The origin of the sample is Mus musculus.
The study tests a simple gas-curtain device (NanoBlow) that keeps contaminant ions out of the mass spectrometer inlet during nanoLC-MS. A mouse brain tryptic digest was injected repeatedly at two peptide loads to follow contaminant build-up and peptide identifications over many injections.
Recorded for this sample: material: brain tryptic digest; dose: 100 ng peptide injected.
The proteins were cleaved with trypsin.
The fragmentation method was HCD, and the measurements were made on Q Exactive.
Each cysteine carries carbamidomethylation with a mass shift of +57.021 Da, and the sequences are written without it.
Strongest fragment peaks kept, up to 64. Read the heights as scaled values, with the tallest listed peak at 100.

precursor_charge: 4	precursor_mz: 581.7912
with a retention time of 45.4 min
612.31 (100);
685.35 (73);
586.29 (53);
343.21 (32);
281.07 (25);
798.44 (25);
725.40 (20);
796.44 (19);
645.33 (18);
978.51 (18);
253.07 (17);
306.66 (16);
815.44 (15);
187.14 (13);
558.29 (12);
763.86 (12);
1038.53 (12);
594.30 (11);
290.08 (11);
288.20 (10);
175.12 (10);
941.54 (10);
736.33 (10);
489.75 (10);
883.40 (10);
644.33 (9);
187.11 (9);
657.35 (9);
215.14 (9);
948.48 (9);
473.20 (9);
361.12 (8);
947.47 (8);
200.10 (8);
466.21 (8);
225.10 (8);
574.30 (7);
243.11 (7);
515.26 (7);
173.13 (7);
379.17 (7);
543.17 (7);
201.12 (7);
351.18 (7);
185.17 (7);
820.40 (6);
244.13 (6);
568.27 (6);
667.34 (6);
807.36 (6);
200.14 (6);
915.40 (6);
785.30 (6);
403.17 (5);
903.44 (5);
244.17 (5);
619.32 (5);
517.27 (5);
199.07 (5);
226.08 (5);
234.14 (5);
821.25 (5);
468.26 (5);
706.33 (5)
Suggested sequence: KDDGGIVICEAQNQALPSGHSK
Assignment confidence: high, 99%
PTMs: only the fixed ones
Molecular formula: C96H158N30O35S
Calculated monoisotopic mass: 2323.1227 Da
Mass error: +5.6 ppm
Bond coverage: 12 of 21
Order not shown by the fragments: K1-D2, D3-G5, C9-E10, A11-Q12, N13-Q14, S18-H20, S21-K22
Ions assigned:
612.31  y6
685.35  b7
586.29  b6
798.44  b8
725.40  y7
796.44  y8
306.66  y6(2+)
558.29  a6
763.86  y14(2+)
1038.53  y10
594.30  y6-18
290.08  internal CE
473.20  b5
361.12  internal CEA
200.10  internal AQ
466.21  internal PSGHS
225.10  internal HS
243.11  internal QN
515.26  y5
379.17  internal PSGH
820.40  y15(2+)
244.13  b2
568.27  b6-18
667.34  b7-18
403.17  internal ICE
619.32  y12(2+)
234.14  y2